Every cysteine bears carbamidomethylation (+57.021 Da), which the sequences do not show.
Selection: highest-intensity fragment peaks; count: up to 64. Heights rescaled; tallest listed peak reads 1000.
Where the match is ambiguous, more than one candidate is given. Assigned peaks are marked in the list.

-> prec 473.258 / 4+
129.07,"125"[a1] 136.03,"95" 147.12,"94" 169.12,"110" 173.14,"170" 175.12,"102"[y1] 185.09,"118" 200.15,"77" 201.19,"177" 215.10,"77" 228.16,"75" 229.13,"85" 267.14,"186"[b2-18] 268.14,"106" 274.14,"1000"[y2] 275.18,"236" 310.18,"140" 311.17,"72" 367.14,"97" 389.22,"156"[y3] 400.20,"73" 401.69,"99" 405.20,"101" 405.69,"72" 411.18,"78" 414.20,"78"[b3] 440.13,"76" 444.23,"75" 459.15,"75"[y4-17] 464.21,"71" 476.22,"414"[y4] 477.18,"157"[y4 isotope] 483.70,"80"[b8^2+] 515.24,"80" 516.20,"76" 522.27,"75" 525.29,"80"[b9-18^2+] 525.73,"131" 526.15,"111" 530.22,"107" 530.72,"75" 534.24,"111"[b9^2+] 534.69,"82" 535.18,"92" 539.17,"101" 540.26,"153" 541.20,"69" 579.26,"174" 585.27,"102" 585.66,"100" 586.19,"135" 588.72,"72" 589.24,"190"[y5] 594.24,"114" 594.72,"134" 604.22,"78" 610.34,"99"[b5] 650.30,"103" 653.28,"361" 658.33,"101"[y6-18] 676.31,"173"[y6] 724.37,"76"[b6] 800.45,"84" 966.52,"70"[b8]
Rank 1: RKEPVNLETFSLSDVR
Assignment confidence: almost certain
Modified residues: none; Calculated monoisotopic mass: 1889.0007 Da; Share of listed intensity explained: 40%; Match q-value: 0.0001; Protein: Uncharacterized protein (Tery_2185, Q113A8); Organism: Trichodesmium erythraeum; Observed mass: 1889.003 Da; Order not shown by the fragments: R1-E3, P4-V5, L7-E8

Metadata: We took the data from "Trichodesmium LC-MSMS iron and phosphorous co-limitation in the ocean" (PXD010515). Species sampled: Trichodesmium erythraeum IMS101. Recorded for this sample: strain: IMS101. Protease for the digest: trypsin. Instrument: Orbitrap Fusion. Expect fragment mass errors of up to 0.5 m/z.